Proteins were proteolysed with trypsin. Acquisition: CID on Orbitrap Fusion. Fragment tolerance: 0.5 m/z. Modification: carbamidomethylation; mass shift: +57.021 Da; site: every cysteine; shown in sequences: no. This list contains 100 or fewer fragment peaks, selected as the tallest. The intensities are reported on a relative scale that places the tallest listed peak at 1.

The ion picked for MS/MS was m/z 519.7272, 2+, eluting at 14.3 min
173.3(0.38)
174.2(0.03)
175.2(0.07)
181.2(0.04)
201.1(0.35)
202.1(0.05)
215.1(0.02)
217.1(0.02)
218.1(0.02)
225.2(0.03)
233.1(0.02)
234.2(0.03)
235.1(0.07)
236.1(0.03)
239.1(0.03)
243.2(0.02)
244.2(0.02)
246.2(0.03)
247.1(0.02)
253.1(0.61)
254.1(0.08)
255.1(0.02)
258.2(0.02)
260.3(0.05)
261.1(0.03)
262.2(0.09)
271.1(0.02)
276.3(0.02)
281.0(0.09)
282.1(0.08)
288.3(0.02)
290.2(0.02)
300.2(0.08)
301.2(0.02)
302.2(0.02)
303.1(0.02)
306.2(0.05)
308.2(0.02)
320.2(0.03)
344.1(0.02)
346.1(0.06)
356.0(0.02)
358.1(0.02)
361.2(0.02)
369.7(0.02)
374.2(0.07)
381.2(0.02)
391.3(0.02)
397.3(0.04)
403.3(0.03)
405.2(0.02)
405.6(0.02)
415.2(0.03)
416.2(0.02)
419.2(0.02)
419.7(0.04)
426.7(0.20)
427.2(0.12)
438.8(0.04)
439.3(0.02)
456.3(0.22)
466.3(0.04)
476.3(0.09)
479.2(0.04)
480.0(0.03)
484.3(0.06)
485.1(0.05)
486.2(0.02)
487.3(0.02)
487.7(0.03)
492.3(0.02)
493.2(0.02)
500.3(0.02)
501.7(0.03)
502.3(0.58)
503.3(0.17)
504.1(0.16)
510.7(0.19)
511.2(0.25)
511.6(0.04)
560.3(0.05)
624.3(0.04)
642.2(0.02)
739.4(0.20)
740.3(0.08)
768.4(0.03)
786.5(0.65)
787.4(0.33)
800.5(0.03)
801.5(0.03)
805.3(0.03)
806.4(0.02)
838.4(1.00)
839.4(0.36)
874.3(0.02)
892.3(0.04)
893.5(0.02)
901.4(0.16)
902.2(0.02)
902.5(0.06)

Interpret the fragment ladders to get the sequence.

For the precursor at m/z 519.7272 in charge state 2+, the neutral mass is 1037.440 Da.

y series, read from the C-terminus, starting from water plus a proton (19.018):
y2 234.2: +215.2 = maybe K/Q + S, or N + T; order not shown
y3 397.3: +163.1 = Y
y4 560.3: +163.0 = Y
y6 786.5: +226.2 = maybe E + P, or L/I + L/I; order not shown
y7 901.4: +114.9 = D
Delta mass, final y ion to intact peptide (MH+): 137.0 = H

Starting from a proton (1.007), the b series reads from the N-terminus:
b2 253.1: +252.1 = maybe D + H; order not shown
b4 479.2: +226.1 = maybe E + P, or L/I + L/I; order not shown
b5 642.2: +163.0 = Y
b6 805.3: +163.1 = Y
b7 892.3: +87.0 = S
Remainder from the last b ion to MH+ minus water: 128.1 = K/Q

Combined: HD[226.1 Da]YYS(K/Q). These steps give only the mass of each gap.

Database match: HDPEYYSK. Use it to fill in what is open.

The gap of 226.1 is PE, calculated 226.095.
Total: 1037.445 Da calculated, 1037.440 Da from the precursor.

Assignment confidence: firm
Marked peaks:
a2 225.2
y2 234.2
b2-H2O 235.1
b2 253.1
y4(2+) 281.0
y3 397.3
b4 479.2
parent-H2O(2+) 510.7
y4 560.3
b5-H2O 624.3
b5 642.2
y6-H2O 768.4
y6 786.5
y6 isotope 787.4
b6 805.3
b7-H2O 874.3
b7 892.3
y7 901.4